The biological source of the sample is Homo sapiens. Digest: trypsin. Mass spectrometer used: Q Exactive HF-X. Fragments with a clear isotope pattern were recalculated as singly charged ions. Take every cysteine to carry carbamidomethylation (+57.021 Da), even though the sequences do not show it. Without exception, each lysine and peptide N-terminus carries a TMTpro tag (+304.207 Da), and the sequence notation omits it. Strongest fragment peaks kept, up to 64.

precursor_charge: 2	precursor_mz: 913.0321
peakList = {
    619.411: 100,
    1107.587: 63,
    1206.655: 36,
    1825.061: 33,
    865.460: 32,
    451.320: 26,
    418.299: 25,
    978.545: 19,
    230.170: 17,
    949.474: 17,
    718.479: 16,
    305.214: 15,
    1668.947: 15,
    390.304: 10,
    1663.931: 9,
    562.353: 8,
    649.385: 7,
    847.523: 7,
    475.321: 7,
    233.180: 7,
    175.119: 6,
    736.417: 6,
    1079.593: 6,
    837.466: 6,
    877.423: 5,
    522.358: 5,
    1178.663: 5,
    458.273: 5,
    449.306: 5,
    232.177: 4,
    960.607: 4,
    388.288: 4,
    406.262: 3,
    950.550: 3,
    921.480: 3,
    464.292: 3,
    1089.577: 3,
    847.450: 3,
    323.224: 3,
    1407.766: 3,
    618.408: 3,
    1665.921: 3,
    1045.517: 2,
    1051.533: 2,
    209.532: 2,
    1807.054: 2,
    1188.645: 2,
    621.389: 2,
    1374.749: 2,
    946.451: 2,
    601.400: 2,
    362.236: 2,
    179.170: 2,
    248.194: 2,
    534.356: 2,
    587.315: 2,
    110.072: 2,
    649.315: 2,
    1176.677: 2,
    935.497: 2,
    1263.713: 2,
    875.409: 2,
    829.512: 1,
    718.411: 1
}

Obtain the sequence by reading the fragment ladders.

With m/z 913.0321 and charge 2+, the precursor has a neutral mass of 1824.050 Da.

Here is the y series, read from the C-terminus and starting from water plus a proton (19.018):
y1 451.320: +432.302 = K(+304.21)
y2 522.358: +71.038 = A
y3 619.411: +97.053 = P
y4 718.479: +99.068 = V
y5 847.523: +129.044 = E
y6 960.607: +113.084 = L/I
y8 1176.677: +216.070 = a gap, perhaps D + T, or E + S
y9 1263.713: +87.036 = S
y11 1407.766: +144.053 = a gap, perhaps G + S
What remains between the final y ion and the whole peptide (MH+)? 417.29 = L/I with the terminal +304.21

From a start of one proton (1.007), the b ions read from the N-terminal end:
b1 418.299: +417.292 = L/I with the terminal +304.21
b2 475.321: +57.022 = G
b3 562.353: +87.032 = S
b4 649.385: +87.032 = S
b5 736.417: +87.032 = S
b6 865.460: +129.043 = E
b7 978.545: +113.085 = L/I
b8 1107.587: +129.042 = E
b9 1206.655: +99.068 = V
b11 1374.749: +168.094 = a gap, perhaps A + P
Gap from the last b ion to MH+ - H2O: 432.30 = K(+304.21)

The assignment is LGSSSEIEVPAK, and calculation gives its mass as 1824.049 Da. The ladders do not distinguish L from I.

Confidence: almost certain
Peak annotations:
* 305.214 = intact tag
* 390.304 = a(1)
* 418.299 = b(1)
* 451.320 = y(1)
* 475.321 = b(2)
* 522.358 = y(2)
* 534.356 = a(3)
* 562.353 = b(3)
* 601.400 = y(3)-H2O
* 619.411 = y(3)
* 621.389 = a(4)
* 649.385 = b(4)
* 718.411 = b(5)-H2O
* 718.479 = y(4)
* 736.417 = b(5)
* 829.512 = y(5)-H2O
* 837.466 = a(6)
* 847.450 = b(6)-H2O
* 847.523 = y(5)
* 865.460 = b(6)
* 950.550 = a(7)
* 960.607 = y(6)
* 978.545 = b(7)
* 1079.593 = a(8)
* 1089.577 = b(8)-H2O
* 1107.587 = b(8)
* 1176.677 = y(8)
* 1178.663 = a(9)
* 1188.645 = b(9)-H2O
* 1206.655 = b(9)
* 1263.713 = y(9)
* 1374.749 = b(11)
* 1407.766 = y(11)
* 1825.061 = precursor